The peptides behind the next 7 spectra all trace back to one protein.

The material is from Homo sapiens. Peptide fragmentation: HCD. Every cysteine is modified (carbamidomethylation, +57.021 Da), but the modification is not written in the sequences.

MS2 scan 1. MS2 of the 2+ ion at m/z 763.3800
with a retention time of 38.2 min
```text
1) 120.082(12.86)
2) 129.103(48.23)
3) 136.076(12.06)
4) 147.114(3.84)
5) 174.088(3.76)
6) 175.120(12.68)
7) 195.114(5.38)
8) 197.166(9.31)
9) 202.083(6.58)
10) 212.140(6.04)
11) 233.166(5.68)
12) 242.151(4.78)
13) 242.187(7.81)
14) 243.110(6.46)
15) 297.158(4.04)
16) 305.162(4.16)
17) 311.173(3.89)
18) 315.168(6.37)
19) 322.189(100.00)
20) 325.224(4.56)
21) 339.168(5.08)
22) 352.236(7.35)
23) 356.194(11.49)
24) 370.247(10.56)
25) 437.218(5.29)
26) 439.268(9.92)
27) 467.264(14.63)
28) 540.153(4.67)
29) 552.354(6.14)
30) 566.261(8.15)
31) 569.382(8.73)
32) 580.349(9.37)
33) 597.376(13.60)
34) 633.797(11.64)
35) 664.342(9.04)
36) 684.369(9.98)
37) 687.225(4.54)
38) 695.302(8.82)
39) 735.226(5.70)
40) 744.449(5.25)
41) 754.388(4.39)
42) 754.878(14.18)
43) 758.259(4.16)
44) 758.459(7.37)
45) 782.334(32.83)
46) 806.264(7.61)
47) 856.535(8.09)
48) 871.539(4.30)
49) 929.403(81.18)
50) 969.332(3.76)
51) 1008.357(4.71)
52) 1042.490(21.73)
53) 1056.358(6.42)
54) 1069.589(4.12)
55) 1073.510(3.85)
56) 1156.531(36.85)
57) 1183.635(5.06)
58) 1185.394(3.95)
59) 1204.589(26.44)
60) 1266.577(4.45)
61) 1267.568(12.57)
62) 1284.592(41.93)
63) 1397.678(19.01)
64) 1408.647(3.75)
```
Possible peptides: {"KIQNIFSEEDFR": "90%"}
Annotated peaks: 120.08 [immonium F]; 175.12 [y1]; 242.15 [internal IQ]; 242.19 [b2]; 243.11 [internal QN]; 305.16 [y2-NH3]; 322.19 [y2]; 352.24 [b3-H2O]; 356.19 [internal IQN]; 370.25 [b3]; 437.22 [y3]; 467.26 [b4-NH3]; 566.26 [y4]; 569.38 [a5]; 580.35 [b5-NH3]; 597.38 [b5]; 633.80 [y10-H2O++]; 695.30 [y5]; 744.45 [b6]; 754.39 [parent-H2O++]; 754.88 [parent-NH3++]; 782.33 [y6]; 929.40 [y7]; 1042.49 [y8]; 1156.53 [y9]; 1204.59 [b10]; 1266.58 [y10-H2O]; 1267.57 [y10-NH3]; 1284.59 [y10]; 1397.68 [y11]

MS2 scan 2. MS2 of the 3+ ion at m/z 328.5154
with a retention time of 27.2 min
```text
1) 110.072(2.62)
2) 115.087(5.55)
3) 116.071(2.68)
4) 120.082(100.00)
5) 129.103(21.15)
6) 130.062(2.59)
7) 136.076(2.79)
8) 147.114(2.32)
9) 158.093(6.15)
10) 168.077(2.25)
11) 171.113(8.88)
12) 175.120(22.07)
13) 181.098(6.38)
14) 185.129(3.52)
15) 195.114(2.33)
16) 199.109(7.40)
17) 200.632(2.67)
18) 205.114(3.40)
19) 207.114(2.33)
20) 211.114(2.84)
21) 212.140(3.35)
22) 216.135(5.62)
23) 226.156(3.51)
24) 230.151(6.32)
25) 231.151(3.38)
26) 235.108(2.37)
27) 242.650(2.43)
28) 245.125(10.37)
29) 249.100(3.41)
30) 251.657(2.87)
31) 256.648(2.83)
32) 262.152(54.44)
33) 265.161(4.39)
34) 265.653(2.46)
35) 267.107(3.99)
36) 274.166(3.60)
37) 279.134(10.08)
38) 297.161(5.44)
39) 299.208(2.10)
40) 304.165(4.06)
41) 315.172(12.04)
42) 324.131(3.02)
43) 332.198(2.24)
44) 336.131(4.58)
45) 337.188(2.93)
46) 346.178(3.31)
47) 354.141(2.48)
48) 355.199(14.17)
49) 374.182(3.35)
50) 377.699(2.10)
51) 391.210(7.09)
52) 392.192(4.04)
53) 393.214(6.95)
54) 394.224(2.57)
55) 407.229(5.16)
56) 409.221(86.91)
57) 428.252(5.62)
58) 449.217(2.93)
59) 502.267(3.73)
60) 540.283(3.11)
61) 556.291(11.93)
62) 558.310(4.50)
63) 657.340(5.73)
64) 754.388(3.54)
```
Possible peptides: {"TKPTFFSR": "98%"}
Annotated peaks: 120.08 [immonium F]; 158.09 [y1-NH3]; 171.11 [internal PT-CO]; 175.12 [y1]; 181.10 [internal PT-H2O]; 199.11 [internal PT]; 205.11 [y3++]; 207.11 [internal FS-CO]; 212.14 [b2-H2O]; 226.16 [internal KP]; 230.15 [b2]; 235.11 [internal FS]; 245.13 [y2-NH3]; 262.15 [y2]; 299.21 [a3]; 346.18 [internal PTF]; 377.70 [y6++]; 391.21 [y3-H2O]; 392.19 [y3-NH3]; 409.22 [y3]; 428.25 [b4]; 556.29 [y4]; 657.34 [y5]; 754.39 [y6]

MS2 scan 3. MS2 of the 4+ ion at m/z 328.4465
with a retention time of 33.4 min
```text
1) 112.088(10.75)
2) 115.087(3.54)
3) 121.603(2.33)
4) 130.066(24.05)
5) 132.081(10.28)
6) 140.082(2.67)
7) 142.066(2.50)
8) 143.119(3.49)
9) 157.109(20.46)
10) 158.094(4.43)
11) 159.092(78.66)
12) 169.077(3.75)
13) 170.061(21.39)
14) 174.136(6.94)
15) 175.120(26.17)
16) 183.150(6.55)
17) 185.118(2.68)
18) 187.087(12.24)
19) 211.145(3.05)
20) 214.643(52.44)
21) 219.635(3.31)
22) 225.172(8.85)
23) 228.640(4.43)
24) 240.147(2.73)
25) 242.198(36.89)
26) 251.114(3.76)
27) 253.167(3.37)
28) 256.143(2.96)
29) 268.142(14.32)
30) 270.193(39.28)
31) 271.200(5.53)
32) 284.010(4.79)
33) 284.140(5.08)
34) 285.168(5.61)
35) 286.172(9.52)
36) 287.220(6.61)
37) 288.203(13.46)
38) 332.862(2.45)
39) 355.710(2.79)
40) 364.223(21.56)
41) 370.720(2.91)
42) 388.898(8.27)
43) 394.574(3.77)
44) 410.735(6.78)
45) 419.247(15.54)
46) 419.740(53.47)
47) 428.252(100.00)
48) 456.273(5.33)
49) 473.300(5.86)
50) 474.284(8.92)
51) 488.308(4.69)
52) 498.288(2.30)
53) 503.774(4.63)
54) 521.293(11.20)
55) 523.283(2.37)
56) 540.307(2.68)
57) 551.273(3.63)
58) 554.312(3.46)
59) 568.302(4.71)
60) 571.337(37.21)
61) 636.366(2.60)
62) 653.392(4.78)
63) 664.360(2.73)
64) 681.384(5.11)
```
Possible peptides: {"RLWQRPWLR": "99%"}
Annotated peaks: 112.09 [immonium R-NH3]; 157.11 [y1-H2O]; 158.09 [y1-NH3]; 159.09 [immonium W]; 175.12 [y1]; 219.64 [b3-H2O++]; 228.64 [b3++]; 242.20 [a2]; 253.17 [b2-NH3]; 270.19 [b2]; 284.14 [internal PW]; 285.17 [internal QR]; 286.17 [y4++]; 288.20 [y2]; 355.71 [y5-NH3++]; 364.22 [y5++]; 370.72 [b5++]; 410.74 [b6-NH3++]; 419.25 [b6++]; 419.74 [y6-NH3++]; 428.25 [y6++]; 456.27 [b3]; 474.28 [y3]; 503.77 [b7-NH3++]; 521.29 [y7++]; 554.31 [y4-NH3]; 568.30 [internal WQRP]; 571.34 [y4]

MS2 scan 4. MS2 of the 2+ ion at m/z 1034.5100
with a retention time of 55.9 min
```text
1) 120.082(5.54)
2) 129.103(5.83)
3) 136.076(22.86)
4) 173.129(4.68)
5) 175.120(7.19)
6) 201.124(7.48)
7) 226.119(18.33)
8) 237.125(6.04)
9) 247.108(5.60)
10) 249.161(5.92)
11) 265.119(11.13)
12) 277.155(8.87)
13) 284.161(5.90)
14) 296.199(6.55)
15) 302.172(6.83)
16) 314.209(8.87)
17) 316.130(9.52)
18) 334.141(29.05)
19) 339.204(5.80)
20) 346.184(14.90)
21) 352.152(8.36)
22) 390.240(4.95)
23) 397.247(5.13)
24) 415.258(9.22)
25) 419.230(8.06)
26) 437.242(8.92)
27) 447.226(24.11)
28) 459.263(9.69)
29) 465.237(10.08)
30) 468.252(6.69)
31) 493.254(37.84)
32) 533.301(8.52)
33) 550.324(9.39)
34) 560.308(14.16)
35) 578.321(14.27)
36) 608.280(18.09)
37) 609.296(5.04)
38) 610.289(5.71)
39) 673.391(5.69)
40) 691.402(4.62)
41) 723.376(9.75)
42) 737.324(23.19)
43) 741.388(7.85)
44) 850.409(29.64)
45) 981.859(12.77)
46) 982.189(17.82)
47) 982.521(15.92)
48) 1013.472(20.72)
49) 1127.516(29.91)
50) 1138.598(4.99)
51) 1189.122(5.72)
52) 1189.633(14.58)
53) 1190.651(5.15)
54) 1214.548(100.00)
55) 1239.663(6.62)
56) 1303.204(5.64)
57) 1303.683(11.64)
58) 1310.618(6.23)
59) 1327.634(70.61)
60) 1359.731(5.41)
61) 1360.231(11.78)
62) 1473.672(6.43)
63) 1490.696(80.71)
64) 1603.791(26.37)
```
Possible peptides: {"YTSLLYLSNYLEDFGGGR": "99%"}
Annotated peaks: 120.08 [immonium F]; 136.08 [immonium Y]; 173.13 [internal SL-CO]; 175.12 [y1]; 201.12 [internal SL]; 237.13 [a2]; 247.11 [b2-H2O]; 249.16 [internal LY-CO]; 265.12 [b2]; 277.16 [internal LY]; 284.16 [internal TSL-H2O]; 296.20 [internal SLL-H2O]; 302.17 [internal TSL]; 314.21 [internal SLL]; 334.14 [b3-H2O]; 346.18 [y4]; 352.15 [b3]; 390.24 [internal LLY]; 415.26 [internal TSLL]; 437.24 [a4]; 447.23 [b4-H2O]; 465.24 [b4]; 493.25 [y5]; 550.32 [a5]; 560.31 [b5-H2O]; 578.32 [b5]; 608.28 [y6]; 723.38 [b6-H2O]; 737.32 [y7]; 741.39 [b6]; 850.41 [y8]; 1013.47 [y9]; 1127.52 [y10]; 1214.55 [y11]; 1327.63 [y12]; 1473.67 [y13-NH3]; 1490.70 [y13]; 1603.79 [y14]

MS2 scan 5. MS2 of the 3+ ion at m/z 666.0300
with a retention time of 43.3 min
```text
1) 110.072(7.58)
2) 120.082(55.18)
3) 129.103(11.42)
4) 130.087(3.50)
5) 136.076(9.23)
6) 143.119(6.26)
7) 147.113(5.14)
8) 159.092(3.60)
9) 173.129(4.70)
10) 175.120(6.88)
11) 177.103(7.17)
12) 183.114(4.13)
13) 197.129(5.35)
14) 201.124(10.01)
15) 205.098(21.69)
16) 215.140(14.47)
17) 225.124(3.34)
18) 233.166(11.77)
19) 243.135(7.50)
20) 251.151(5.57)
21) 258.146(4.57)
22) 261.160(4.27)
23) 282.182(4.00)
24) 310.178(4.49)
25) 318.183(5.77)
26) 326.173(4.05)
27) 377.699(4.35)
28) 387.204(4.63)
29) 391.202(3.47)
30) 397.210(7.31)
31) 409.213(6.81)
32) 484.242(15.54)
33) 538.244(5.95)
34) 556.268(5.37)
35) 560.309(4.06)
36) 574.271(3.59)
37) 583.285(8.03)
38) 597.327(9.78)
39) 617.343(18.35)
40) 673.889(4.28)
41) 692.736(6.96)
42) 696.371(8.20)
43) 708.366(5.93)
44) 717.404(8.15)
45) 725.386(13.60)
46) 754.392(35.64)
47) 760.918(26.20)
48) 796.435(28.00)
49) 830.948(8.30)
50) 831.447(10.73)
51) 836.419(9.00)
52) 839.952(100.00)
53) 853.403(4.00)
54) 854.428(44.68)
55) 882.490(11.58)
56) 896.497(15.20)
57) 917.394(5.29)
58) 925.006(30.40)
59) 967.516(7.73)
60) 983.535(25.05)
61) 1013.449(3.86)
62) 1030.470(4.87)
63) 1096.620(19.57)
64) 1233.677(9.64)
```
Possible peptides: {"FGISASSLHLTKPTFFSR": "99%"}
Annotated peaks: 110.07 [immonium H]; 120.08 [immonium F]; 173.13 [internal IS-CO]; 175.12 [y1]; 177.10 [a2]; 183.11 [internal IS-H2O]; 197.13 [internal LT-H2O]; 201.12 [internal IS]; 205.10 [b2]; 215.14 [internal LT]; 251.15 [internal LH]; 258.15 [internal GIS]; 318.18 [b3]; 377.70 [y6++]; 387.20 [b4-H2O]; 617.34 [y10++]; 673.89 [y11++]; 717.40 [y12++]; 754.39 [y6]; 760.92 [y13++]; 796.44 [y14++]; 830.95 [y15-H2O++]; 831.45 [y15-NH3++]; 839.95 [y15++]; 882.49 [y7]; 896.50 [y16++]; 925.01 [y17++]; 983.54 [y8]; 1096.62 [y9]; 1233.68 [y10]

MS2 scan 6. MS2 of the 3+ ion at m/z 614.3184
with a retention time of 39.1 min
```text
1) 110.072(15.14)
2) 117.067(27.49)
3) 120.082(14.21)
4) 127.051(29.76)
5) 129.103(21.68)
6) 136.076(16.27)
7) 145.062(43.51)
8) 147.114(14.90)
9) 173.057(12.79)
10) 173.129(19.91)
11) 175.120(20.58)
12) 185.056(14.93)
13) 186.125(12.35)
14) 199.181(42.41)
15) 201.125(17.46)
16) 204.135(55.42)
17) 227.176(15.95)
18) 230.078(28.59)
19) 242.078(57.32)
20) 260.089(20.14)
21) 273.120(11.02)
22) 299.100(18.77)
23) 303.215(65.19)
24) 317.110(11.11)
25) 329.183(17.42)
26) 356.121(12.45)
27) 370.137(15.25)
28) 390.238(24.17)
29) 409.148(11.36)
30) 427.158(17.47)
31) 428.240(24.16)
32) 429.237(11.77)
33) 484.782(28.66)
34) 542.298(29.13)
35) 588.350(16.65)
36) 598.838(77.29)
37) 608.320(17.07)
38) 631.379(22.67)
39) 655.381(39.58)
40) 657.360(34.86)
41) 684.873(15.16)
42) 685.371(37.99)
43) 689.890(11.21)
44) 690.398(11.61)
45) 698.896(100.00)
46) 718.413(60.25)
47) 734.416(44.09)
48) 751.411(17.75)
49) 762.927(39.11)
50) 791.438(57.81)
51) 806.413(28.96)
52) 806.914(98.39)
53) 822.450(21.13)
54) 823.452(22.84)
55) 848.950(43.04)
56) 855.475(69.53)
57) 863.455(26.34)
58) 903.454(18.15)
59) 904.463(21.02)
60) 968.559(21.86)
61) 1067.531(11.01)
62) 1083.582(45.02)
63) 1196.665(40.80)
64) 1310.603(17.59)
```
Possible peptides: {"GSDGGASILDLHSGALSVGK": "99%"}
Annotated peaks: 110.07 [immonium H]; 117.07 [a2]; 127.05 [b2-H2O]; 129.10 [y1-H2O]; 145.06 [b2]; 147.11 [y1]; 173.06 [internal DG]; 173.13 [internal SI-CO]; 186.13 [y2-H2O]; 199.18 [internal IL-CO]; 201.13 [internal SI]; 204.14 [y2]; 227.18 [internal IL]; 230.08 [internal DGG]; 242.08 [b3-H2O]; 260.09 [b3]; 273.12 [internal GGAS]; 299.10 [b4-H2O]; 317.11 [b4]; 329.18 [internal GASI]; 356.12 [b5-H2O]; 390.24 [y4]; 427.16 [b6-H2O]; 428.24 [y9++]; 429.24 [internal SILD]; 484.78 [y10++]; 542.30 [y11++]; 598.84 [y12++]; 608.32 [parent-H2O+++]; 631.38 [y7]; 655.38 [y13++]; 689.89 [y14-H2O++]; 690.40 [y14-H2O++ 13C]; 698.90 [y14++]; 718.41 [y8]; 734.42 [y15++]; 762.93 [y16++]; 791.44 [y17++]; 848.95 [y18++]; 855.48 [y9]; 968.56 [y10]; 1083.58 [y11]; 1196.67 [y12]

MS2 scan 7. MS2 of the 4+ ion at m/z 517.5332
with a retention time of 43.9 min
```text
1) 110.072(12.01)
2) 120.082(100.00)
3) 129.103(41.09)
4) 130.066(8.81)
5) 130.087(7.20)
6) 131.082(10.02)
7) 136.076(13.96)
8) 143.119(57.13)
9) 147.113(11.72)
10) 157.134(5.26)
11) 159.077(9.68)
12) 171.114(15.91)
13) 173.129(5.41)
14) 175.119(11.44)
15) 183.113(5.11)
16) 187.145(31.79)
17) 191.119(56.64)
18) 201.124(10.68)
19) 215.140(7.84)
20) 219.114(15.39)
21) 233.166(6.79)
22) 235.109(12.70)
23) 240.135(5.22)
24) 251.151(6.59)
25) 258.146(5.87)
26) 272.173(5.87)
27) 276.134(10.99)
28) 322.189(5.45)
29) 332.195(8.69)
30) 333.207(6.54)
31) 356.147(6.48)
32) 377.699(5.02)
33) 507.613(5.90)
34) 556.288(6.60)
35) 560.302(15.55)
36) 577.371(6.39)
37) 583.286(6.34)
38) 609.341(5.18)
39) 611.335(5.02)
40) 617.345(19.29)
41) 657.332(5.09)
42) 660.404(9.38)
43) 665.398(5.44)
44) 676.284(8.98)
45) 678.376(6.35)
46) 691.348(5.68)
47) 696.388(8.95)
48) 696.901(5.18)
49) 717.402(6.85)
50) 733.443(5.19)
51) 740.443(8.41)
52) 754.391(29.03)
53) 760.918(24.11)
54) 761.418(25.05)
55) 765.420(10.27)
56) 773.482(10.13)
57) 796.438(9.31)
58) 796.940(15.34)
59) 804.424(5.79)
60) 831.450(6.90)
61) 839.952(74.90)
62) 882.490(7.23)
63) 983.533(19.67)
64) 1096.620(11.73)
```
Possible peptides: {"AFGISASSLHLTKPTFFSR": "99%"}
Annotated peaks: 110.07 [immonium H]; 120.08 [immonium F]; 131.08 [internal SA-CO]; 143.12 [internal GI-CO]; 159.08 [internal SA]; 171.11 [internal GI]; 173.13 [internal IS-CO]; 175.12 [y1]; 183.11 [internal IS-H2O]; 187.15 [internal LT-CO]; 191.12 [a2]; 201.12 [internal IS]; 215.14 [internal LT]; 219.11 [b2]; 235.11 [internal FS]; 240.14 [internal GIS-H2O]; 251.15 [internal LH]; 258.15 [internal GIS]; 276.13 [b3]; 377.70 [y6++]; 507.61 [y13+++]; 556.29 [y4]; 560.30 [y15+++]; 617.35 [y10++]; 657.33 [y5]; 717.40 [y12++]; 754.39 [y6]; 760.92 [y13++]; 761.42 [y13++ 13C]; 796.44 [y14++]; 796.94 [y14++ 13C]; 839.95 [y15++]; 882.49 [y7]; 983.53 [y8]; 1096.62 [y9]

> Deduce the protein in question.
2-oxoglutarate and iron-dependent oxygenase domain-containing protein 3 (OGFOD3, Q6PK18).

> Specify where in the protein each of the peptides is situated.
RLWQRPWLR (37-45), GSDGGASILDLHSGALSVGK (137-156), KIQNIFSEEDFR (168-179), AFGISASSLHLTKPTFFSR (195-213), FGISASSLHLTKPTFFSR (196-213), TKPTFFSR (206-213), YTSLLYLSNYLEDFGGGR (241-258).

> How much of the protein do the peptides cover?
Coverage = 78/319 residues = 24%.